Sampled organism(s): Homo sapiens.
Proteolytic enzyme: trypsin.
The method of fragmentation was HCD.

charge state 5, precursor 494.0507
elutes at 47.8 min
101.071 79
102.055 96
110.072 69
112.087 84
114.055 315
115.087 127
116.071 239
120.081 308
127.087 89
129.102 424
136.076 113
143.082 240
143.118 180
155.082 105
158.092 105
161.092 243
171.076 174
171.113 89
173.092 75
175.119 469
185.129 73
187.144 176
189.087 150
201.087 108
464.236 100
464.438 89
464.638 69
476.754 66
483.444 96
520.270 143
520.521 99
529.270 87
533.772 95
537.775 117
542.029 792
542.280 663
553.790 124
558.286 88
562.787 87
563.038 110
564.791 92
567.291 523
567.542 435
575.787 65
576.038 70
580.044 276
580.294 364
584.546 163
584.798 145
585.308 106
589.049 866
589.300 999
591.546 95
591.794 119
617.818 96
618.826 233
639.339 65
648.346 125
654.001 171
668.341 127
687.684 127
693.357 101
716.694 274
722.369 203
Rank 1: (ac)-ASTSTTIRSHSSSRRGFSANSAR
ID confidence: 0.60
Explained peaks: 110.07 -> H immonium | 112.09 -> R-NH3 immonium | 114.06 -> b1 | 120.08 -> F immonium | 158.09 -> y1-NH3 | 173.09 -> a2 | 175.12 -> y1 | 201.09 -> b2 | 533.77 -> b10-H2O 2+ | 693.36 -> y19 3+ | 722.37 -> y20 3+